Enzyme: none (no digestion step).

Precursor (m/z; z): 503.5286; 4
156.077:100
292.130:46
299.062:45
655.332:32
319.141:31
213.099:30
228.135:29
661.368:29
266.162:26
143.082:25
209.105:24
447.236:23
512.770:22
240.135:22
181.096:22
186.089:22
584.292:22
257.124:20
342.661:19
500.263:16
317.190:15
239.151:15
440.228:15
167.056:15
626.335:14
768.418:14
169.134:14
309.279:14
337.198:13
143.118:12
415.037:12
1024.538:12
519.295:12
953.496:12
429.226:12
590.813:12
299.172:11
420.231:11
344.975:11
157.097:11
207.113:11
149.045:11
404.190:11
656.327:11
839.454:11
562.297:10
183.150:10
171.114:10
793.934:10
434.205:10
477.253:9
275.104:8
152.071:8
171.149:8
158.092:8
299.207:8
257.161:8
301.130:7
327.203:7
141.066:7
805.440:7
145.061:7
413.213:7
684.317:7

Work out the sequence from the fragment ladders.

Charge 4+ and m/z 503.5286 put the neutral mass of the precursor at 2010.085 Da.

The y-ion series, read from the C-terminus, with a start of 19.018 (water plus a proton):
y1 156.077: +137.059 = H
y2 319.141: +163.064 = Y
y3 447.236: +128.095 = K
y4 584.292: +137.056 = H
y5 655.332: +71.040 = A
y6 768.418: +113.086 = L/I
y7 839.454: +71.036 = A
y8 953.496: +114.042 = N
y9 1024.538: +71.042 = A
Gap between the last y ion and the whole peptide (MH+): 986.55 = unidentified residues

The b series goes from the N-terminus, and its starting value is a proton (1.007):
b2 143.082: +142.075 = a mass that would fit A + A
b4 434.205: +291.123 = a gap consistent with Q + Y
b5 562.297: +128.092 = K
b6 661.368: +99.071 = V

Between the cleavages of b 661.368 and y 1024.538, by the precursor mass: 326.19 = unidentified residues

So far the sequence reads [gap 142.075][gap 291.123]KV[gap 326.19]ANALAHKYH, with masses in place of the unread parts. Leu and Ile weigh the same, so both are written L.

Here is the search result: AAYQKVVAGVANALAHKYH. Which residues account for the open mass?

The gap of 142.075 is AA, calculated 142.074.
The gap of 291.123 is YQ, calculated 291.122.
The gap of 326.19 is VAGV, calculated 326.195.
Calculated mass 2010.080 Da; observed 2010.085 Da.

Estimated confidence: confident, 99%
Ions assigned:
- b2, 143.08
- y1, 156.08
- int(VAG), 228.14
- int(ANA), 257.12
- int(NAL), 299.17
- y2-H2O, 301.13
- y2, 319.14
- int(VVAG), 327.20
- int(AHK), 337.20
- y7 2+, 420.23
- y3-H2O, 429.23
- b4, 434.21
- y3, 447.24
- y8 2+, 477.25
- int(AHKY), 500.26
- y9 2+, 512.77
- int(YQKV), 519.30
- b5, 562.30
- y4, 584.29
- y11 2+, 590.81
- y12 2+, 626.34
- y5, 655.33
- b6, 661.37
- y6, 768.42
- y7, 839.45
- y8, 953.50
- y9, 1024.54